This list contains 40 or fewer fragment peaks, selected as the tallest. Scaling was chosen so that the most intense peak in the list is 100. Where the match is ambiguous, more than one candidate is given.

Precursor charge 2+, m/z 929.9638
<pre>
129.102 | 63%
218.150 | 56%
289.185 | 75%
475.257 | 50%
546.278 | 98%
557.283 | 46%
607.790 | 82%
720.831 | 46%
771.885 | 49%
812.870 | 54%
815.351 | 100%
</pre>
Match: KYGAHGTSHQFVAGEAAK 0.90
Formula: C82H123N25O25
Calculated monoisotopic mass: 1857.9122 Da
Precursor mass error: +0.5 ppm
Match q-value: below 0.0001
Source protein: Acetate kinase (ackA, Q04IC8)
Marked peaks: 129.102 (y(1)-H2O), 218.150 (y(2)), 289.185 (y(3)), 475.257 (y(5)), 546.278 (y(6)), 557.283 (b(5)), 607.790 (b(11)++), 812.870 (b(16)-NH3++)

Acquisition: The study covers Streptococcus pneumoniae TIGR4 and Streptococcus pneumoniae D39. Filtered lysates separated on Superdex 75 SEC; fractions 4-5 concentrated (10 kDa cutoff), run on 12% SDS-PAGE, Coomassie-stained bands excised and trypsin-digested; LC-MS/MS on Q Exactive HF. Recorded for this sample: strain: D39; genotype: wild type; material: cell lysate; extract: size-exclusion fractions 4-5, >10 kDa, SDS-PAGE band. The proteins had been digested by trypsin. The mass spectrometer used for acquisition was Q Exactive HF.